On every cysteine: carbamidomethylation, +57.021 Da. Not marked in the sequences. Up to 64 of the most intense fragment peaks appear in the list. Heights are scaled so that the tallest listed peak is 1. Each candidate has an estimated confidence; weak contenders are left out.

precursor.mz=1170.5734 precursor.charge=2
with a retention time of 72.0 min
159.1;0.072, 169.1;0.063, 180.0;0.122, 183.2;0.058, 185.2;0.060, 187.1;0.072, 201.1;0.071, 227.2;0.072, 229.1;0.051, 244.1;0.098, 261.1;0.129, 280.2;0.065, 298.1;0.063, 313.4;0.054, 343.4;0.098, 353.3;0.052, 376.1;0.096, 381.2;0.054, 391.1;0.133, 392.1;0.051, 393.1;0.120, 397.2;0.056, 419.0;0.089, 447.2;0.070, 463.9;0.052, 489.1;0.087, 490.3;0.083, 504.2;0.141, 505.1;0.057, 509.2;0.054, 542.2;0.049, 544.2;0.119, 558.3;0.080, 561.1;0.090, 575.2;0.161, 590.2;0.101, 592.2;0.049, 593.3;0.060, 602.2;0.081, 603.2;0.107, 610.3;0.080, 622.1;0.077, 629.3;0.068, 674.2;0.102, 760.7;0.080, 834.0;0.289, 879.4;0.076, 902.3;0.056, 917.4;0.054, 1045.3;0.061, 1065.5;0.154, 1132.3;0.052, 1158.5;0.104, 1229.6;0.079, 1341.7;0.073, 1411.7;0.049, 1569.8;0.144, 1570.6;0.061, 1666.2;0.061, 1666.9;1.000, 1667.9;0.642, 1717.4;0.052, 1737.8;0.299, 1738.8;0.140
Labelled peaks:
* 509.2 = y5
* 879.4 = y8 +EQL
* 1065.5 = y9 +W
* 590.2 = y10++ +I
* 1341.7 = y11 +Y
* 1569.8 = y13 +PM
* 1666.9 = y14 +P
* 834.0 = y14++
* 1737.8 = y15 +A
* 261.1 = b2 +LM[Oxidation]
* 376.1 = b3 +D
* 504.2 = b4 +Q
* 603.2 = b5 +V
* 674.2 = b6 +A
* 244.1 = b2-NH3
* 575.2 = a5
* 159.1 = imm(W)
* 505.1 = b4 isotope
* 1570.6 = y13 isotope
* 1667.9 = y14 isotope
* 1738.8 = y15 isotope
Putative peptide: LM[Oxidation]DQVAPPMYIWEQLASGFK
Confidence: 0.99
Formula: C108H162N24O30S2 | Matched intensity: 56% | Source protein: Isoform 3 of CLIP-associating protein 2 (CLASP2, O75122-3) | Residues the ladder does not order: L1-M2, P8-M9, E13-L15, A16-K20

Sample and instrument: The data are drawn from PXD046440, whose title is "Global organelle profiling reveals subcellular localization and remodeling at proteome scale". Organisms in this study: Homo sapiens and Human coronavirus OC43. The study maps the subcellular location of human proteins by immuno-capture of organelles and subcellular structures from HEK293 cells carrying CRISPR-introduced endogenous tags, followed by mass spectrometry. It also profiles how protein localization changes after infection with coronavirus OC43. A centrifugation-based nuclear/organelle/cytosol fractionation complements the immunoprecipitations. Native immunoprecipitation of endogenously tagged proteins from HEK293 cells, on-bead tryptic digestion; reverse-phase nanoLC (EasyNano 1200) coupled to Orbitrap Fusion Lumos. The sample: strain: HEK293; material: cells. Digestion: trypsin. The peptide ions were fragmented by HCD; the mass spectrometer was Orbitrap Fusion Lumos. Expect fragment mass errors of up to 0.5 m/z.